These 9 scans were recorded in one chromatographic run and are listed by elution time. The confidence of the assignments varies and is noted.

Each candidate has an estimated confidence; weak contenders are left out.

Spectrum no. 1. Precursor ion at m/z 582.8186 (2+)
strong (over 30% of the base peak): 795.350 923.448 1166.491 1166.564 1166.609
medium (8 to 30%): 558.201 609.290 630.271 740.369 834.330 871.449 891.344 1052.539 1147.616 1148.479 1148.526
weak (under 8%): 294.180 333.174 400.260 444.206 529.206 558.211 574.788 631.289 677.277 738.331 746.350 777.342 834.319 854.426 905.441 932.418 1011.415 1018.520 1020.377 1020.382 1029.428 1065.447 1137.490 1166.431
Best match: IKKGEEADFK
Match confidence: almost certain, 99%
Bonds covered: 6 of 9
Measured neutral mass: 1163.623 Da
Peak annotations: y8 923.448; y7 795.350; b8 871.449; y5 609.290; y8-H2O 905.441; y6 738.331; b8-NH3 854.426; y7-H2O 777.342; y2 294.180; KGEE internal 444.206; b9 1018.520

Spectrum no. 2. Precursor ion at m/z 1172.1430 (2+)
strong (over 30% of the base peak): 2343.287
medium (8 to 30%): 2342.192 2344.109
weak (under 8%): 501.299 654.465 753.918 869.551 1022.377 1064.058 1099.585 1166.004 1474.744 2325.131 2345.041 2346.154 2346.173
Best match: IKSILVSQPAPSESSPYLDIAK
Match confidence: about even, 60%
Not ruled out: another sequence or form [about even, 40%]
Measured neutral mass: 2342.271 Da
Peak annotations: precursor 2343.287; b8 869.551; y14 1474.744; b15-H2O++ 753.918; b6 654.465

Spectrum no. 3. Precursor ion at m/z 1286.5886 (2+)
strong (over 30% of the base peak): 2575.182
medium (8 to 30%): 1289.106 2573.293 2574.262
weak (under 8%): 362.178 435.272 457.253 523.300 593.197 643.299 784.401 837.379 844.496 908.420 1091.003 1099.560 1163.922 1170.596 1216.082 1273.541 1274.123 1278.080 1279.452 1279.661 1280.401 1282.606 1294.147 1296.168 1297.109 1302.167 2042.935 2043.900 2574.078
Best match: GMIIDSYGADSNYSGEKFDSFLR
Match confidence: about even, 60%
Not ruled out: another sequence or form [about even, 40%]
Measured neutral mass: 2571.163 Da
Peak annotations: y18 2042.935; y6 784.401; b9 908.420; precursor-NH3++ 1278.080; y3 435.272; b8 837.379

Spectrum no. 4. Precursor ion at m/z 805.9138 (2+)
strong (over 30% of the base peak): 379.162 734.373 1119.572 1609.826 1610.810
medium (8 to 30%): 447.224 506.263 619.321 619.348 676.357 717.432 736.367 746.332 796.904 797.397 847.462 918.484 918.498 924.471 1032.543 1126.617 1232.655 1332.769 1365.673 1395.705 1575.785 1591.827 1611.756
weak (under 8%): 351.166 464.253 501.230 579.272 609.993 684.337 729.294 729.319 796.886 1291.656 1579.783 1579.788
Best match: TNYISNALDIMEVK
Match confidence: almost certain, 99%
Bonds covered: 9 of 13
Measured neutral mass: 1609.813 Da
Peak annotations: y10 1119.572; b3 379.162; precursor 1610.810; y6 734.373; y4 506.263; y11 1232.655; y7 847.462; y9 1032.543; precursor-NH3++ 797.397; y5 619.348; precursor-H2O++ 796.904; y8 918.498; y12 1395.705; a3 351.166; b5 579.272

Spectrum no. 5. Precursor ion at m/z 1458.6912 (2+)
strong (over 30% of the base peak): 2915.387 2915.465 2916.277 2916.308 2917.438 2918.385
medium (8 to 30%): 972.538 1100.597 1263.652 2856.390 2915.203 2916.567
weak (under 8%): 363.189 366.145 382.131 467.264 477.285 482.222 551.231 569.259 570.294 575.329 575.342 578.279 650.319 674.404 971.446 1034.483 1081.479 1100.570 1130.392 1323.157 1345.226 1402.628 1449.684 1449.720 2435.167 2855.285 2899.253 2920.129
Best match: [Gln->pyro-Glu]-QGDVVSVTNSEYDLYYGAPSNVVLDTK
Match confidence: highly likely, 90%
Bonds covered: 8 of 26
Measured neutral mass: 2915.368 Da
Peak annotations: y9 972.538; y12 1263.652; y11 1100.597; b5 482.222; b7-H2O 650.319; y22 2435.167; y5 575.342; y6 674.404; b6 569.259; precursor-H2O++ 1449.684; y3 363.189; b11-H2O 1081.479

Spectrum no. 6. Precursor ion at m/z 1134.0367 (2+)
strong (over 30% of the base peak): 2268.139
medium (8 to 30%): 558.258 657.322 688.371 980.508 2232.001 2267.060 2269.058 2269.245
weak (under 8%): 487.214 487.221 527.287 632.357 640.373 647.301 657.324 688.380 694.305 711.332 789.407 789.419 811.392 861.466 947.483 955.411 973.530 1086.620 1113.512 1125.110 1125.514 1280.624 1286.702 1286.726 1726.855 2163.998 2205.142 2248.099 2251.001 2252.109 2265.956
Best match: [Gln->pyro-Glu]-QEFVAVNDTFGESATPAELMK
Match confidence: highly likely, 90%
Bonds covered: 7 of 20
Measured neutral mass: 2266.059 Da
Peak annotations: precursor 2267.060; y6 688.371; b5 558.258; b6 657.324; precursor-NH3++ 1125.514; y9 947.483; y7 789.419; b4 487.221; y12 1280.624

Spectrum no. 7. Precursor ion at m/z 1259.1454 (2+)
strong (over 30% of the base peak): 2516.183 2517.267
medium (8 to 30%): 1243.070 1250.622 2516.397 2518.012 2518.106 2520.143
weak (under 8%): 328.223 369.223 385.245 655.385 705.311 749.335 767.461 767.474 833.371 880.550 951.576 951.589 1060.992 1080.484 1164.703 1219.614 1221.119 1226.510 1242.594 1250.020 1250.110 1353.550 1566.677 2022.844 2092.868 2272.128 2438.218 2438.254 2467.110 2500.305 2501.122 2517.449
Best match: ALLVLQEIANVQNDYQDDAQTR
Match confidence: highly likely, 90%
Bonds covered: 7 of 21
Measured neutral mass: 2516.276 Da
Peak annotations: precursor-NH3++ 1250.622; b8 880.550; precursor-H2O++ 1250.110; b7 767.461; y11 1353.550; b11 1164.703; y18++ 1060.992; y6 705.311; b9 951.589; y13 1566.677; y7 833.371

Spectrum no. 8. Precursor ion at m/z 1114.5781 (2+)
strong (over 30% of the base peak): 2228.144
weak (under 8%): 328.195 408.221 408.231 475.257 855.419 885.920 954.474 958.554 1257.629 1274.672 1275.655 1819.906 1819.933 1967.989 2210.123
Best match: FIFWNFVNSDKELIEQAK
Match confidence: highly likely, 90%
Bonds covered: 6 of 17
Measured neutral mass: 2227.142 Da
Peak annotations: precursor 2228.144; y16 1967.989; y11 1274.672; y4 475.257; b7 954.474; y11-NH3 1257.629; b3 408.231; y8 958.554; b6 855.419

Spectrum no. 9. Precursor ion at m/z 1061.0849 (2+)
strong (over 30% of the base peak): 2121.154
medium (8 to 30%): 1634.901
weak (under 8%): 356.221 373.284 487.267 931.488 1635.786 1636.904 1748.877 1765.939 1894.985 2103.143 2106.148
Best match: IIEMPTSGYIEKDLSAILK
Match confidence: highly likely, 90%
Bonds covered: 5 of 18
Measured neutral mass: 2120.155 Da
Peak annotations: precursor 2121.154; y15 1634.901; y16 1765.939; b3 356.221; y17 1894.985; b17++ 931.488; b16 1748.877; y3 373.284; b4 487.267

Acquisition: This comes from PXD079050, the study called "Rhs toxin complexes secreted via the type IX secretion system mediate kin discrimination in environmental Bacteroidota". Sample from Chryseobacterium nematophagum. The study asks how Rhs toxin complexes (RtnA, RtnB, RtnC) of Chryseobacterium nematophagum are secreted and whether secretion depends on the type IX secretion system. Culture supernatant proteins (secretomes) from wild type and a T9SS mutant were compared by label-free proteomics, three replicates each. Sample conditions: material: culture supernatant (secreted proteins); time: overnight culture; extract: TCA precipitation. Proteins were subjected to digestion with trypsin. Mass spectrometer: timsTOF HT.